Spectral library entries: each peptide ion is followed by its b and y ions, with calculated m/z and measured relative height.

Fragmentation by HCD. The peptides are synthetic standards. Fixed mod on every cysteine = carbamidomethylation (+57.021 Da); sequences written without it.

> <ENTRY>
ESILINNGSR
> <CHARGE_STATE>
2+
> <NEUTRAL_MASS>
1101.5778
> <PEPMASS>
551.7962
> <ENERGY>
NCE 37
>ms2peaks
175.1190 0.100 y1
217.0819 0.170 b2
262.1510 0.020 y2
319.1725 0.070 y3
330.1660 0.120 b3
433.2154 0.130 y4
443.2500 0.030 b4
547.2583 0.890 y5
660.3423 1.000 y6
773.4265 0.800 y7
886.5105 0.130 y8
973.5425 0.030 y9

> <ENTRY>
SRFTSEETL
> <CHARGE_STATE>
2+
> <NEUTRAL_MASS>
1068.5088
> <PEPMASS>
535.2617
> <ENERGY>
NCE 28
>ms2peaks
132.1019 0.350 y1
233.1496 0.500 y2
244.1404 0.040 b2
354.6692 0.020 b6(2+)
362.1922 0.020 y3
391.2088 0.020 b3
419.1905 0.060 b7(2+)
469.7143 0.140 b8(2+)
492.2565 0.110 b4
579.2885 0.110 b5
708.3311 0.420 b6
837.3737 1.000 b7
938.4214 0.430 b8

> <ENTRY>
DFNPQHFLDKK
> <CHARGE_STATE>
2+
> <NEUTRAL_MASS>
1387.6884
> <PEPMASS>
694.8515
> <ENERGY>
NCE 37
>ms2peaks
147.1128 0.620 y1
263.1026 0.970 b2
275.2078 1.000 y2
377.1456 0.290 b3
390.2347 0.250 y3
394.2267 0.040 y6(2+)
458.2560 0.030 y7(2+)
474.1983 0.060 b4
503.3188 0.270 y4
506.7823 0.450 y8(2+)
563.8038 0.090 y9(2+)
602.2569 0.050 b5
637.3380 0.030 y10(2+)
650.3872 0.460 y5
787.4461 0.600 y6
886.3842 0.120 b7
915.5047 0.100 y7
999.4683 0.070 b8
1012.5574 0.680 y8
1114.4952 0.100 b9
1126.6003 0.080 y9

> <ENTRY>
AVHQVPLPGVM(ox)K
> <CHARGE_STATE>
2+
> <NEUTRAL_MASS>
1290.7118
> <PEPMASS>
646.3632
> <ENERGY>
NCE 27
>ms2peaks
147.1128 0.040 y1
171.1128 0.010 b2
294.1482 0.130 y2
308.1717 0.440 b3
393.2166 0.020 y3
436.2303 0.530 b4
450.2381 0.020 y4
499.7927 0.030 b10(2+)
535.2987 0.770 b5
547.2908 0.570 y5
561.3104 0.800 y10(2+)
573.3104 0.020 b11(2+)
610.8446 0.020 y11(2+)
632.3515 0.020 b6
660.3749 0.040 y6
745.4355 0.160 b7
757.4277 1.000 y7
856.4961 0.340 y8
899.5098 0.030 b9
984.5547 0.230 y9
998.5782 0.080 b10
1121.6135 0.050 y10
1145.6135 0.030 b11

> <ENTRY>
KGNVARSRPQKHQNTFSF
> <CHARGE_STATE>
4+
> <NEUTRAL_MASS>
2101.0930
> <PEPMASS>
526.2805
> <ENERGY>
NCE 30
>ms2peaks
166.0863 0.873 y1
253.1183 1.000 y2
400.1867 0.036 y3
408.2424 0.018 b11(3+)
435.2568 0.018 b8(2+)
496.6149 0.036 b13(3+)
534.6292 0.091 b14(3+)
568.3118 0.382 b15(3+)
617.3346 0.873 b16(3+)
646.3453 0.563 b17(3+)
658.6733 0.200 y17(3+)

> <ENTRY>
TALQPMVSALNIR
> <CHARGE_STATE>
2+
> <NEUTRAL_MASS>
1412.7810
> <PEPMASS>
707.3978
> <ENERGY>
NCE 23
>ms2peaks
173.0921 0.090 b2
286.1761 0.170 b3
402.2459 0.020 y3
414.2347 0.370 b4
500.7841 0.140 y9(2+)
515.3300 0.020 y4
564.8134 0.110 y10(2+)
586.3671 0.030 y5
621.3553 0.060 y11(2+)
642.3279 0.010 b6
673.3992 0.110 y6
741.3964 0.040 b7
772.4676 0.030 y7
903.5081 0.020 y8
1000.5608 1.000 y9
1128.6194 0.050 y10

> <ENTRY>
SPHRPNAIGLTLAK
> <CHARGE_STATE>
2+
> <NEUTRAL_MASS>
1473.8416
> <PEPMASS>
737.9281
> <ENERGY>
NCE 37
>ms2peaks
147.1128 0.940 y1
185.0921 0.330 b2
218.1499 0.980 y2
331.2340 0.260 y3
380.6961 0.230 b7(2+)
432.2816 0.190 y4
437.2381 0.360 b8(2+)
465.7488 1.000 b9(2+)
478.2521 0.270 b4
522.2909 0.660 b10(2+)
572.8147 0.580 b11(2+)
602.3872 0.160 y6
760.3849 0.200 b7
873.4689 0.270 b8
930.4904 0.570 b9
1043.5745 0.280 b10
1144.6222 0.340 b11
1257.7062 0.220 b12

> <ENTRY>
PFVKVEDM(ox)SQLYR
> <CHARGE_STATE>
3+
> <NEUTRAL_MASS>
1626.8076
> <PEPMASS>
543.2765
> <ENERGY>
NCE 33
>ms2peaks
175.1190 0.390 y1
245.1284 0.670 b2
286.1837 0.010 b5(2+)
333.6821 0.010 y5(2+)
338.1823 0.500 y2
344.1969 0.240 b3
350.7050 0.040 b6(2+)
407.1998 0.020 y6(2+)
408.2185 0.190 b7(2+)
451.2664 0.810 y3
472.2918 0.050 b4
481.7362 0.070 b8(2+)
525.2523 0.050 b9(2+)
571.3602 0.030 b5
578.7688 0.010 y9(2+)
579.3250 0.560 y4
589.2816 0.050 b10(2+)
642.8163 0.680 y10(2+)
666.3569 1.000 y5
692.3505 0.420 y11(2+)
700.4028 0.120 b6
765.8847 0.390 y12(2+)
813.3923 0.290 y6
815.4298 0.140 b7
928.4193 0.220 y7
962.4652 0.020 b8
1049.4972 0.010 b9
1057.4619 0.420 y8
1156.5303 0.410 y9
1284.6252 0.110 y10

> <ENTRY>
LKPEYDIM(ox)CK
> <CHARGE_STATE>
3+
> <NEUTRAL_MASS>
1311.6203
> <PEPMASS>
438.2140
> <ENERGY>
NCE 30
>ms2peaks
147.1128 0.090 y1
242.1863 0.190 b2
284.1351 0.170 y4(2+)
307.1435 0.470 y2
341.6486 0.020 y5(2+)
373.6896 0.070 b6(2+)
454.1789 1.000 y3
468.2816 0.060 b4
536.2279 0.300 y8(2+)
567.2629 0.500 y4
600.2754 0.330 y9(2+)
631.3450 0.020 b5
682.2899 0.480 y5
746.3719 0.260 b6
845.3532 0.230 y6
974.3958 0.130 y7
1071.4485 0.080 y8

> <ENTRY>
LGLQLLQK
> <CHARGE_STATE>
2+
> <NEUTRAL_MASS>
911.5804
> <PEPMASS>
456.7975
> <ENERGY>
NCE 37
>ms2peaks
147.1128 0.623 y1
171.1128 0.826 b2
275.1714 0.841 y2
284.1969 0.261 b3
388.2554 1.000 y3
412.2554 0.855 b4
501.3395 0.710 y4
525.3395 0.304 b5
629.3981 0.261 y5
742.4822 0.101 y6
799.5036 0.449 y7